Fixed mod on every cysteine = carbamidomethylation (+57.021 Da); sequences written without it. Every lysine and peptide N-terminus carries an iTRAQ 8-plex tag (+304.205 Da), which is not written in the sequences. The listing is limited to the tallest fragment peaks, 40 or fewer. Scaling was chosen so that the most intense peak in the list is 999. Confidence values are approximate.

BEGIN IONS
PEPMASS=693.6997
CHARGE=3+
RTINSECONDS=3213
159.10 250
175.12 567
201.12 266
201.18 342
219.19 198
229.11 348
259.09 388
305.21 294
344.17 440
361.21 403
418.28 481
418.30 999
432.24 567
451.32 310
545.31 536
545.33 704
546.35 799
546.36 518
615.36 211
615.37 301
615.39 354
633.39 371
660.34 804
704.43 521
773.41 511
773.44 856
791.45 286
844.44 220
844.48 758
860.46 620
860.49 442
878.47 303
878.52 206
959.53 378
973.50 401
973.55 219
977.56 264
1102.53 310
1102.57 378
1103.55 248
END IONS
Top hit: LQSASSVEEALDIAWR, 0.99
Precursor error: -8.6 ppm | Matched intensity: 60% | Bonds covered: 13 of 15 | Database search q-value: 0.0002 | Neutral mass: 2078.077 Da
Matched peaks:
175.12 → y1
432.24 → y3
545.33 → y4
660.34 → y5
773.44 → y6
844.48 → y7
973.50 → y8
1102.57 → y9
418.30 → b1
546.36 → b2
633.39 → b3
704.43 → b4
791.45 → b5
977.56 → b7
344.17 → y2-NH3
615.37 → b3-H2O
860.46 → b6-H2O
959.53 → b7-H2O
259.09 → int. EE
305.21 → whole tag

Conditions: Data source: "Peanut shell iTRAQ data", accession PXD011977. The sample material stems from Arachis hypogaea. The sample: run type: fraction series; material: shell; extract: high-pH reversed-phase peptide fraction; itraq channels: mixed treatment conditions. Proteins were digested with trypsin. Data acquired on TripleTOF 5600.